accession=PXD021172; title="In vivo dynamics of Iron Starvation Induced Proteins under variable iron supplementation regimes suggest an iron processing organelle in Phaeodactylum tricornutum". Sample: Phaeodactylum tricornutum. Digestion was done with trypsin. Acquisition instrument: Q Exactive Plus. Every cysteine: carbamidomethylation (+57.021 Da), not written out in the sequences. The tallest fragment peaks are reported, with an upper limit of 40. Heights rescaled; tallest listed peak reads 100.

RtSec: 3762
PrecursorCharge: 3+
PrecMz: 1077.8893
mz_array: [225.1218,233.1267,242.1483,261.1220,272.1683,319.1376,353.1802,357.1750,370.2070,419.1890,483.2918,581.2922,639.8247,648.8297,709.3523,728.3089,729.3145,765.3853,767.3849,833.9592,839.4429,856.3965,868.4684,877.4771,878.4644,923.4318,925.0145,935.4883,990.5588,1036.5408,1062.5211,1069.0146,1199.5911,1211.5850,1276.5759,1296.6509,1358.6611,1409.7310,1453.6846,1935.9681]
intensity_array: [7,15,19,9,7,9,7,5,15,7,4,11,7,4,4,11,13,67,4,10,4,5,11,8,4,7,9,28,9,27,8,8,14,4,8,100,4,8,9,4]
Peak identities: 581.2922: y(5), 765.3853: y(7), 878.4644: y(8), 935.4883: y(9), 1036.5408: y(10), 1199.5911: y(11), 1296.6509: y(12), 648.8297: y(12)++, 1409.7310: y(13), 1069.0146: y(20)++, 242.1483: b(2), 370.2070: b(3), 483.2918: b(4), 839.4429: b(7), 1935.9681: b(17), 639.8247: y(12)-H2O++, 225.1218: b(2)-NH3, 353.1802: b(3)-NH3, 709.3523: b(6)-NH3, 233.1267: int PY-CO, 261.1220: int PY, 357.1750: int IEN, 419.1890: int PYTG
Candidates: {"LQQIENLQKPASDLEDLPYTGLPSGVSYR": "probable"}
Calculated mass: 3230.6459 Da
Backbone bonds with an ion: 13 of 28
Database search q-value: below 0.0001
Source protein: peptidylprolyl isomerase (PTTT1_LOCUS20880, A0A8J9S4F8)
Protein positions: 93-121
Species: Phaeodactylum tricornutum
Precursor neutral mass: 3230.646 Da
Order taken from the database: L1-Q2, E5-L7, Q8-K9, P10-D16, P23-S24, G25-R29